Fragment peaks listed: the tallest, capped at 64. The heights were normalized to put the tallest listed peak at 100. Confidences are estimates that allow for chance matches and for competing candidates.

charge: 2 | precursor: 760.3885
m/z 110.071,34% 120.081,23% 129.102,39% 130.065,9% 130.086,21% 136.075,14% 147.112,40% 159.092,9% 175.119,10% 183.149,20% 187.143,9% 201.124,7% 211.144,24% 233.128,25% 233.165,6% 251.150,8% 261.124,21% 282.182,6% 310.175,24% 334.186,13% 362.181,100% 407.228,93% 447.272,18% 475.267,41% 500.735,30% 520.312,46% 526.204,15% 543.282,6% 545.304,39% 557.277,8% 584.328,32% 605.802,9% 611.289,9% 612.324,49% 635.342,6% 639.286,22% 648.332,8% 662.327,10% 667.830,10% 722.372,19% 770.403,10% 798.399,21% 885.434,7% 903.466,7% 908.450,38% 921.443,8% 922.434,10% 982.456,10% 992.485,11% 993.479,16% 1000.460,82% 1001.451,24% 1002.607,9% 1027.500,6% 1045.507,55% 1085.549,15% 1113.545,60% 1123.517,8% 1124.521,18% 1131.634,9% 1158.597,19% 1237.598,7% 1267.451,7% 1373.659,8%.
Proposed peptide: [Gln->pyro-Glu]-QLHLHWSDLPYK
Reliability: high
Elemental formula: C73H102N18O18
Theoretical neutral mass: 1518.7619 Da
Mass error: +0.3 ppm
Share of listed intensity explained: 78%
Backbone bonds with an ion: 10 of 11
Species: Homo sapiens
Precursor neutral mass: 1518.762 Da
Fragment assignments: 147.112 (y1), 310.175 (y2), 407.228 (y3), 520.312 (y4), 635.342 (y5), 722.372 (y6), 908.450 (y7), 1045.507 (y8), 1158.597 (y9), 648.332 (y10++), 362.181 (b3), 475.267 (b4), 612.324 (b5), 798.399 (b6), 885.434 (b7), 1000.460 (b8), 500.735 (b8++), 1113.545 (b9), 557.277 (b9++), 605.802 (b10++), 1373.659 (b11), 129.102 (y1-H2O), 130.086 (y1-NH3), 1027.500 (y8-H2O), 982.456 (b8-H2O), 334.186 (a3), 447.272 (a4), 584.328 (a5), 770.403 (a6), 1085.549 (a9), 183.149 (internal LP-CO), 211.144 (internal LP), 233.128 (internal PY-CO), 251.150 (internal LH), 261.124 (internal PY), 526.204 (internal HWSD), 110.071 (immonium H), 136.075 (immonium Y), 159.092 (immonium W)

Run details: Species: Homo sapiens. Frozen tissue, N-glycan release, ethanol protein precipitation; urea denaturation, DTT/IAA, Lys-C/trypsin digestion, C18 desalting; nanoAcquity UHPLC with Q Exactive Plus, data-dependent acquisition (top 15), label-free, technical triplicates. The digestion used trypsin. Fragmentation by HCD.